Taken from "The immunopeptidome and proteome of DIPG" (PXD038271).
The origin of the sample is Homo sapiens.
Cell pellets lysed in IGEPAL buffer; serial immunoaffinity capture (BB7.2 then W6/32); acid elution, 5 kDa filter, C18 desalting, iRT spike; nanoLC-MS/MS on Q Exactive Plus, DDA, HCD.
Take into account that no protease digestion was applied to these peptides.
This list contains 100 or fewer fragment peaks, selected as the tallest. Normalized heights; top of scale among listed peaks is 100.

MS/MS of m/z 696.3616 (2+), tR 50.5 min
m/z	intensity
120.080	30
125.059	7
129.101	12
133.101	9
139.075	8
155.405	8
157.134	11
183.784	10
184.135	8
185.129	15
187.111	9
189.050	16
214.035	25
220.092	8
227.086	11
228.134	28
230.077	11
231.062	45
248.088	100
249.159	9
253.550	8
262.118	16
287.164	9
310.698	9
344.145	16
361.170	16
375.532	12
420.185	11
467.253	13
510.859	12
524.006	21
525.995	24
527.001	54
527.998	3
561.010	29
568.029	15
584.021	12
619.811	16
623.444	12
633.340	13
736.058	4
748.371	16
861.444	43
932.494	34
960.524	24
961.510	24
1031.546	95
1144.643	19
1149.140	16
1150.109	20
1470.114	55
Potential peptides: {"FNSGKVDIVAIND": "99%"}
Calculated monoisotopic mass: 1390.7092 Da
Precursor mass error: -0.4 ppm
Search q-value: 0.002
Protein match: Glyceraldehyde-3-phosphate dehydrogenase (GAPDH, P04406)
Taxon: Homo sapiens
Precursor neutral mass: 1390.709 Da
Peaks accounted for:
120.080	imm. F
157.134	internal AI-28
185.129	internal AI
228.134	internal IN
230.077	y_2-18
231.062	y_2-17
248.088	y_2
262.118	b_2
344.145	y_3-17
361.170	y_3
633.340	b_6
748.371	b_7
861.444	b_8
960.524	b_9
1031.546	b_10
1144.643	b_11